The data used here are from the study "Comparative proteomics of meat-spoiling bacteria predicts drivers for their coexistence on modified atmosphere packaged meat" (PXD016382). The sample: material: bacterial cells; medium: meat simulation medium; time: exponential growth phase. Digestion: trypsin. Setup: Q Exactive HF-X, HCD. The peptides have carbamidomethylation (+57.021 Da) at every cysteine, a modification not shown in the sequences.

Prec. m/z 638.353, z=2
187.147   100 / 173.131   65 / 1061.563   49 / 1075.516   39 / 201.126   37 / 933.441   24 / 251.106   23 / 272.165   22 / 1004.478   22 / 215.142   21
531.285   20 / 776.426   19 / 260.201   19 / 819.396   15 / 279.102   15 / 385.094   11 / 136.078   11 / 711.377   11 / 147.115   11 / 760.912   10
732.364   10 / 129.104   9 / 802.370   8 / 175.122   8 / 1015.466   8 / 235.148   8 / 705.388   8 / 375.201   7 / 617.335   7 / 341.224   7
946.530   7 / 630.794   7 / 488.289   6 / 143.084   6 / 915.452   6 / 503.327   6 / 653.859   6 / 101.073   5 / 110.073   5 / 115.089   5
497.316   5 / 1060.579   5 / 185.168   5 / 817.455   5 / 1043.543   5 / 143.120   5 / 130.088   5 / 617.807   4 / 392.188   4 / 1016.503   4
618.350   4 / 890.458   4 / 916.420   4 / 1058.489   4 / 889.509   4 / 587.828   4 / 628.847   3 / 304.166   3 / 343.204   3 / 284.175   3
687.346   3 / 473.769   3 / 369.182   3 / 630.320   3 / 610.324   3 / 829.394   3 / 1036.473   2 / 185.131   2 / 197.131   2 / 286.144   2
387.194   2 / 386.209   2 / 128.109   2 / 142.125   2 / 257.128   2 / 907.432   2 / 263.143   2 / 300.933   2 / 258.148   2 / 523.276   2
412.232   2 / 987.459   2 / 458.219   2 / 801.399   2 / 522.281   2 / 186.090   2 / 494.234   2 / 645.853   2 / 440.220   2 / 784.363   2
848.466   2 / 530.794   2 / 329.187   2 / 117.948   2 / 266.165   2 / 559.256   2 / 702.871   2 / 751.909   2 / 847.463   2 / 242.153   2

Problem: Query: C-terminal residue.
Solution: K, lysine.

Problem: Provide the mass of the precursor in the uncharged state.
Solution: (m/z − 1.00728) × 2 = 1274.691 Da.

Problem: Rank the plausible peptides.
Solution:
#1 TIN(+0.98)GIASDKDLK, 0.99

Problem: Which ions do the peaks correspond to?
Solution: 129.104 is y1-H2O | 130.088 is y1-NH3 | 147.115 is y1 | 187.147 is a2 | 197.131 is b2-H2O | 215.142 is b2 | 242.153 is internal-GIA | 260.201 is y2 | 272.165 is internal-IAS | 286.144 is internal-IN(+0.98)G | 329.187 is internal-GIAS | 369.182 is b4-H2O | 387.194 is b4 | 473.769 is y9²⁺ | 503.327 is y4 | 522.281 is y10-H2O²⁺ | 531.285 is y10²⁺ | 587.828 is y11²⁺ | 618.350 is y5 | 705.388 is y6 | 776.426 is y7 | 889.509 is y8 | 946.530 is y9 | 1016.503 is b10 | 1043.543 is y10-H2O | 1061.563 is y10

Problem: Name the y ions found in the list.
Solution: y1, y2, y4, y5, y6, y7, y8, y9, y10 and y11.

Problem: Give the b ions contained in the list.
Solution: b2, b4 and b10.